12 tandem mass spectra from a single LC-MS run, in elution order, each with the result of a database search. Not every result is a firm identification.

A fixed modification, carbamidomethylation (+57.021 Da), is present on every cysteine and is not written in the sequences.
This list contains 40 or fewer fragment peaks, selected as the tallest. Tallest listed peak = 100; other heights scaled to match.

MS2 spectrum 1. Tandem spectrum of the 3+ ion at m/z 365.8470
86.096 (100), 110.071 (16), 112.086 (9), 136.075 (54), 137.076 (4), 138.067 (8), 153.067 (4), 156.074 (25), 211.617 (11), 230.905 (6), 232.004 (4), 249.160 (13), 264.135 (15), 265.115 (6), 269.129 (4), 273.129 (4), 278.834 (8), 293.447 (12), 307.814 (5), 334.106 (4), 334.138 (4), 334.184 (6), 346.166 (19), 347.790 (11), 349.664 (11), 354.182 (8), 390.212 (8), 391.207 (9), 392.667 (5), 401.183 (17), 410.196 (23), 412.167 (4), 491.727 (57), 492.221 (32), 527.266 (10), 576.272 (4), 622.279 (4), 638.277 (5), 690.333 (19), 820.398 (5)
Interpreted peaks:
imm L/I: 86.096
y(8)^2: 491.727
imm Y: 136.075
y(7)^2: 410.196
y(6): 690.333
y(7)-H2O^2: 401.183
imm H: 110.071
y(5)^2: 264.135
a(2): 249.160
y(5): 527.266
imm R-NH3: 112.086
y(4): 390.212
Best match: LYEYHGSAR [0.99]
Matched intensity: 59% | Cleavages seen: 5 of 8 | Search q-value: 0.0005

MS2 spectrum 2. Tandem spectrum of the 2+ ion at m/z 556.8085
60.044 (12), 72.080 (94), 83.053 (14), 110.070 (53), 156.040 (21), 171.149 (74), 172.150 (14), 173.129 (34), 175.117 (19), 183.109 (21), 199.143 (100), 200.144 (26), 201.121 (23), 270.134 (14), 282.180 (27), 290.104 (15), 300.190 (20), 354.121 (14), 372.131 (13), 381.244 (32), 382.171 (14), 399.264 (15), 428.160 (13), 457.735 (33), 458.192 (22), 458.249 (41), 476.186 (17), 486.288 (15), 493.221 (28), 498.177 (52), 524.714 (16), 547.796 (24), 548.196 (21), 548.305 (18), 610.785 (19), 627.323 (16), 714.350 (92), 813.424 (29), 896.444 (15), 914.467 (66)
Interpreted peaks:
b(2): 199.143
imm V: 72.080
y(6): 714.350
a(2): 171.149
y(8): 914.467
imm H: 110.070
internal VT-CO: 173.129
y(8)^2: 457.735
b(4)-H2O: 381.244
y(7): 813.424
b(3)-H2O: 282.180
precursor-H2O^2: 547.796
internal VT: 201.121
b(3): 300.190
y(1): 175.117
y(5): 627.323
b(5): 486.288
b(4): 399.264
y(8)-H2O: 896.444
a(2)+i: 172.150
imm S: 60.044
Best match: VVTVSSEVHR [0.99]
Matched intensity: 67% | Cleavages seen: 5 of 9 | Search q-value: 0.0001

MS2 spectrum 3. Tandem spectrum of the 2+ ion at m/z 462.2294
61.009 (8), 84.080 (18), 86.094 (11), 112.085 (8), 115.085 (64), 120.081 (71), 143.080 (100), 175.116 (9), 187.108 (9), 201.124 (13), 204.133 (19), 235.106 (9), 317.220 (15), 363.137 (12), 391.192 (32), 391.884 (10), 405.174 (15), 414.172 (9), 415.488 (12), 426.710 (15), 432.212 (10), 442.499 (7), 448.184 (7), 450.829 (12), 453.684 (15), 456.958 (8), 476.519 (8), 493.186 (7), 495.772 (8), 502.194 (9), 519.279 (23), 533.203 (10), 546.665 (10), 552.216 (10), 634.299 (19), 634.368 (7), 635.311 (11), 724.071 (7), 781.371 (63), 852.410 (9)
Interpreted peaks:
b(2): 143.080
imm F: 120.081
a(2): 115.085
y(7): 781.371
y(7)^2: 391.192
y(5): 519.279
y(2): 204.133
y(6): 634.299
imm K-NH3: 84.080
b(4): 405.174
y(3): 317.220
y(8)^2: 426.710
imm L/I: 86.094
y(2)-NH3: 187.108
y(8): 852.410
Best match: AAFDSDIGK [0.99]
Matched intensity: 67% | Cleavages seen: 6 of 8 | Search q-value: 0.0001

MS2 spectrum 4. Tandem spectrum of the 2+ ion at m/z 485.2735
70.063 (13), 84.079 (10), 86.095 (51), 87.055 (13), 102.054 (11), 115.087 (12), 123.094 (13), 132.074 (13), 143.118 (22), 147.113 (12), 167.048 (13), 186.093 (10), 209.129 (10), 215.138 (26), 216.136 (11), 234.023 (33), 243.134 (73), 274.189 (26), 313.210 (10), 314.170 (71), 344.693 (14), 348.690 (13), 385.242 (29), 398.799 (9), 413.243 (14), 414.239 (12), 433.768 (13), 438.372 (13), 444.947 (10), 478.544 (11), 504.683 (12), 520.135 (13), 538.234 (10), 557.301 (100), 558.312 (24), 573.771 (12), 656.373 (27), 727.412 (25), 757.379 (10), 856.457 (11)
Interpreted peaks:
y(5): 557.301
b(2): 243.134
b(3): 314.170
imm L/I: 86.095
a(4): 385.242
y(6): 656.373
a(2): 215.138
y(2): 274.189
y(7): 727.412
b(4): 413.243
imm P: 70.063
y(8): 856.457
imm E: 102.054
Best match: LEAVPADVR [0.99]
Matched intensity: 57% | Cleavages seen: 5 of 8 | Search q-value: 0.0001

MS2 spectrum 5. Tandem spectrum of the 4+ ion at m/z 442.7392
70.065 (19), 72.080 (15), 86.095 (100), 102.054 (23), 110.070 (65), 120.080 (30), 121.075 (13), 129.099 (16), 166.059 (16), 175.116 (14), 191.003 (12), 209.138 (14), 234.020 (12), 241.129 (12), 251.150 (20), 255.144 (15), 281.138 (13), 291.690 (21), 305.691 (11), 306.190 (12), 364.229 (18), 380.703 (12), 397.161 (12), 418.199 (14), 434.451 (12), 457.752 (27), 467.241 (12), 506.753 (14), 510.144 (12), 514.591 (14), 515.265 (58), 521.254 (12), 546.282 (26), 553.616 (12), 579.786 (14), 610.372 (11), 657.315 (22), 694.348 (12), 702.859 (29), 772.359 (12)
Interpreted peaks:
imm L/I: 86.095
imm H: 110.070
y(8)^2: 515.265
imm F: 120.080
y(11)^2: 702.859
y(7)^2: 457.752
imm E: 102.054
internal IH: 251.150
imm P: 70.065
b(3): 364.229
y(2)-NH3: 255.144
imm V: 72.080
y(9)^2: 579.786
y(8)-NH3^2: 506.753
y(12)^3: 514.591
y(1): 175.116
y(11)-NH3^2: 694.348
b(5)^2: 305.691
b(5): 610.372
Best match: LIHVFEDNFRPQPR [0.90]
Matched intensity: 63% | Cleavages seen: 6 of 13 | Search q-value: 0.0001

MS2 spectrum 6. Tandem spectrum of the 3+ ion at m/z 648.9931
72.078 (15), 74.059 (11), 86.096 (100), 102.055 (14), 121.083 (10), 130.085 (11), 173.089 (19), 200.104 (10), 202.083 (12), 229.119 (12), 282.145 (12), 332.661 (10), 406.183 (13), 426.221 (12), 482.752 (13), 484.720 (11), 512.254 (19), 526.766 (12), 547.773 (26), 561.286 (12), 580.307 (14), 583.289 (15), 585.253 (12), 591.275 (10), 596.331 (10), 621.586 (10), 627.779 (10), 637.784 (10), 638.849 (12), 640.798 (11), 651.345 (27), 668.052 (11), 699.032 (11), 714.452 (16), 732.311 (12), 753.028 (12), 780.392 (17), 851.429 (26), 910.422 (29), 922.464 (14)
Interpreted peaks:
imm L/I: 86.096
b(10): 910.422
y(6): 651.345
b(12)^2: 547.773
y(8): 851.429
b(11)^2: 512.254
y(7): 780.392
b(13)^2: 583.289
imm V: 72.078
imm E: 102.055
y(9): 922.464
y(5): 580.307
y(5)-NH3^2: 282.145
y(8)^2: 426.221
y(1)-NH3: 130.085
y(1)^2: 74.059
internal AQ: 200.104
Best match: GMNHAVTAGALAAEAYAQAK [0.90]
Matched intensity: 58% | Cleavages seen: 7 of 19 | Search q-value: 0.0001

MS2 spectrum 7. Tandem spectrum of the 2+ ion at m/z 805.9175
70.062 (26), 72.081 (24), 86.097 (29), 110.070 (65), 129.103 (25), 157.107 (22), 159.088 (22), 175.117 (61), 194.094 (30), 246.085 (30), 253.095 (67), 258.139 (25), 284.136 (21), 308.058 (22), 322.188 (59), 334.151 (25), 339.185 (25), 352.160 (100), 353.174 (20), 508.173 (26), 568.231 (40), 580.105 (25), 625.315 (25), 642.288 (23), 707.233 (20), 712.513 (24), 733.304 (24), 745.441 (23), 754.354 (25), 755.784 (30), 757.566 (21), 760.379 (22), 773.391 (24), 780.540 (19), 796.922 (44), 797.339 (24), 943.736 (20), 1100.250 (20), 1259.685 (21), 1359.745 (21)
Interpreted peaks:
b(3): 352.160
b(2): 253.095
imm H: 110.070
y(1): 175.117
precursor-H2O^2: 796.922
b(5): 568.231
imm L/I: 86.097
b(3)-H2O: 334.151
imm V: 72.081
y(6): 745.441
y(1)-H2O: 157.107
y(11): 1259.685
Best match: HDVSEAQVSLAWIR [0.90]
Matched intensity: 43% | Cleavages seen: 5 of 13 | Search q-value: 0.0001

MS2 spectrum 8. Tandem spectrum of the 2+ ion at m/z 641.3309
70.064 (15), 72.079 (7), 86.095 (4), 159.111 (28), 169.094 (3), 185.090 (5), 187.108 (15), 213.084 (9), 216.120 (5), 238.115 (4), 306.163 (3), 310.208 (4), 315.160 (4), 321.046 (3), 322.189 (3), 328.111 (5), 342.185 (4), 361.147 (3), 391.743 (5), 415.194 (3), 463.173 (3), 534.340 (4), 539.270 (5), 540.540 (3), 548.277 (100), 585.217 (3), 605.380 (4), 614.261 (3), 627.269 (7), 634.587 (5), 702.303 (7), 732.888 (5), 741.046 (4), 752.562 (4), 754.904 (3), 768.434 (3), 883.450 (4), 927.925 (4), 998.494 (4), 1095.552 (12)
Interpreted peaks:
y(9)^2: 548.277
a(2): 159.111
imm P: 70.064
b(2): 187.108
y(9): 1095.552
imm V: 72.079
y(9)-H2O^2: 539.270
internal PDD: 328.111
y(4): 534.340
imm L/I: 86.095
y(8): 998.494
y(7): 883.450
y(5): 605.380
y(2): 322.189
y(6): 768.434
Best match: SVPDDYALVFR [0.99]
Matched intensity: 67% | Cleavages seen: 7 of 10 | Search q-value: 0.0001

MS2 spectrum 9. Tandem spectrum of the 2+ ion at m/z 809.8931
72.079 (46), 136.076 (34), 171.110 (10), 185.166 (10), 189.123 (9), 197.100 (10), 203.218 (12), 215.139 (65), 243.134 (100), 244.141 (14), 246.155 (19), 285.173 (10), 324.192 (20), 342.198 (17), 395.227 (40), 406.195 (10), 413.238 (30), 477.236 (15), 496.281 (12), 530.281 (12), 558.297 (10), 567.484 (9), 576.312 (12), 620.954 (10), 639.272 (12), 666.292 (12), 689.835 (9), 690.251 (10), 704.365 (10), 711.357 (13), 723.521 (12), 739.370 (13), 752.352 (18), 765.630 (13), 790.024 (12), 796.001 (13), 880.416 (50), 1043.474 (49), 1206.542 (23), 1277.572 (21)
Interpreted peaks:
b(2): 243.134
a(2): 215.139
y(8): 880.416
y(9): 1043.474
imm V: 72.079
b(4)-H2O: 395.227
imm Y: 136.076
b(4): 413.238
y(10): 1206.542
y(11): 1277.572
b(3)-H2O: 324.192
y(2): 246.155
y(6): 752.352
b(3): 342.198
b(6): 739.370
y(5): 639.272
b(5): 576.312
internal VA: 171.110
b(5)-H2O: 558.297
Best match: ELVAYYAGLYDDAR [0.99]
Matched intensity: 71% | Cleavages seen: 8 of 13 | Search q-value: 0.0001

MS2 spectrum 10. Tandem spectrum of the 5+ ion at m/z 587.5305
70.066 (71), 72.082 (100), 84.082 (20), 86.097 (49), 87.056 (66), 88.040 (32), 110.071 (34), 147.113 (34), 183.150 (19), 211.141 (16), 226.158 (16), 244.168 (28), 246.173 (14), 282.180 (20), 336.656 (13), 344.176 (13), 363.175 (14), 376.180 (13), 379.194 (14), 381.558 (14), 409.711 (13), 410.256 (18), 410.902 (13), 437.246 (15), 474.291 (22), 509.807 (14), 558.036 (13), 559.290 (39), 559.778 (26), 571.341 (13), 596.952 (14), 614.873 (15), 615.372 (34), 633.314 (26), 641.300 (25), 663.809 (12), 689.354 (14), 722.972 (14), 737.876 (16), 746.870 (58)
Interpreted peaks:
imm V: 72.082
imm P: 70.066
imm N: 87.056
b(13)^2: 746.870
imm L/I: 86.097
b(10)^2: 559.290
y(1): 147.113
imm H: 110.071
imm D: 88.040
y(2): 244.168
y(9)^2: 474.291
internal PLA: 282.180
imm K-NH3: 84.082
y(12)^3: 410.256
y(2)-H2O: 226.158
b(13)-H2O^2: 737.876
y(12)^2: 614.873
b(12)^2: 689.354
y(10)^2: 509.807
Best match: IVHETEHSLAFLDVNPLAPGHTLVVPK [0.90]
Matched intensity: 66% | Cleavages seen: 8 of 26 | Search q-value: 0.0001

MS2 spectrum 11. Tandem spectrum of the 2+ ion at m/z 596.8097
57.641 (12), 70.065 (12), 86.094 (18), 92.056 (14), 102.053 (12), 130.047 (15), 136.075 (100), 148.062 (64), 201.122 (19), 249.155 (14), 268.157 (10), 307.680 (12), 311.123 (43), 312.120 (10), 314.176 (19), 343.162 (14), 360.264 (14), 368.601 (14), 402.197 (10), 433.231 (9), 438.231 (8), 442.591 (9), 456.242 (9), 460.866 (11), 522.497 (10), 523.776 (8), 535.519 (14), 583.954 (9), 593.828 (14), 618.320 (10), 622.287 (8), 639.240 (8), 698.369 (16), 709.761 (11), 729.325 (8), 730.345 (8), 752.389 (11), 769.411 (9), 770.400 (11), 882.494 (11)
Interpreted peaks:
imm Y: 136.075
y(1): 148.062
y(2): 311.123
a(2): 201.122
imm L/I: 86.094
b(6): 698.369
b(3): 343.162
b(7)-NH3: 752.389
b(8): 882.494
b(4): 456.242
b(7): 769.411
b(4)-H2O: 438.231
Best match: DINLLEALYE [0.99]
Matched intensity: 51% | Cleavages seen: 6 of 9 | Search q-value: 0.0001

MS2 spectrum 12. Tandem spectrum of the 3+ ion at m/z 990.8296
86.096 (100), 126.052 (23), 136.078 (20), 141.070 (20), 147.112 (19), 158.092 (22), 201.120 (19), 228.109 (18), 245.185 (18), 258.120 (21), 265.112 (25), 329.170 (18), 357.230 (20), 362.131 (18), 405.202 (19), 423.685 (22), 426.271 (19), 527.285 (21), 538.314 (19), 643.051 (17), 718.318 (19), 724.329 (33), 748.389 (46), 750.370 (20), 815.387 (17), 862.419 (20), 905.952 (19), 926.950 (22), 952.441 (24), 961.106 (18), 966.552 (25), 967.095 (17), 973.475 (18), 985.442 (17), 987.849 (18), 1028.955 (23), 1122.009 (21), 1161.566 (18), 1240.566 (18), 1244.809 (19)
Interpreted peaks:
imm L/I: 86.096
y(6): 748.389
imm Y: 136.078
y(7): 862.419
y(3): 405.202
y(1): 147.112
y(10): 1161.566
Best match: QELTLATTTSTYDTGLLDALNPVFEEK [0.60]

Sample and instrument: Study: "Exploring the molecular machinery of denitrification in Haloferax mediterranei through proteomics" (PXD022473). The sample is from Haloferax mediterranei ATCC 33500. The sample: strain: R-4 (ATCC 33500); material: membrane fraction (detergent micelles); genotype: wild type; treatment: anaerobic with 50 mM nitrate (denitrifying); time: 6 days anaerobic incubation; medium: 20% salt water with 0.5% yeast extract; extract: Triton X-100 solubilised membrane proteins; method: reversed-phase peptide LC, positive ESI QTOF, Auto MS/MS. The proteins had been digested by trypsin. Dissociation method: CID.